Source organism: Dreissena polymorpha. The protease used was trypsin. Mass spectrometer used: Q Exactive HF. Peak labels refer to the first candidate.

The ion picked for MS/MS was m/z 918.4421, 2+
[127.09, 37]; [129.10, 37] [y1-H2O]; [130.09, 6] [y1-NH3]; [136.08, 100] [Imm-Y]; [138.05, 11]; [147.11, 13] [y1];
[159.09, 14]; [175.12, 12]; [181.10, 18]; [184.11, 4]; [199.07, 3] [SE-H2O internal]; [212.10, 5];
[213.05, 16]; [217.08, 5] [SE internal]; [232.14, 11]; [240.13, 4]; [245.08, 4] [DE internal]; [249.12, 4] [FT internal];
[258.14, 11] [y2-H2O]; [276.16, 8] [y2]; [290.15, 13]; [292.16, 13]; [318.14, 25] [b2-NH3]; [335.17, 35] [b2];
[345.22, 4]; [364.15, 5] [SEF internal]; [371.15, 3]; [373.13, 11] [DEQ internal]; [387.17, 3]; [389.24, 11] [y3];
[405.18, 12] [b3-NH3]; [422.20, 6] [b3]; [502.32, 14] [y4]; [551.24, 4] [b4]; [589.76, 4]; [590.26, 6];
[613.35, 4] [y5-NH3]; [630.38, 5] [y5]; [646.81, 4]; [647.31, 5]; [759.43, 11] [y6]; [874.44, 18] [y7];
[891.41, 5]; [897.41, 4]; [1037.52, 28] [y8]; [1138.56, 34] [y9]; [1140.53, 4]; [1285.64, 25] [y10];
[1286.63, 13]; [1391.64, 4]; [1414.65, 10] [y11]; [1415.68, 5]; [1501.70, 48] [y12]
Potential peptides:
#1 YK[Carbamyl]SEFTYDEQLLEK (fairly high)
Formula: C83H122N18O29; Calculated monoisotopic mass: 1834.8625 Da; Precursor mass error: +3.9 ppm; Explained intensity: 69%; Residues the ladder does not order: Y1-K2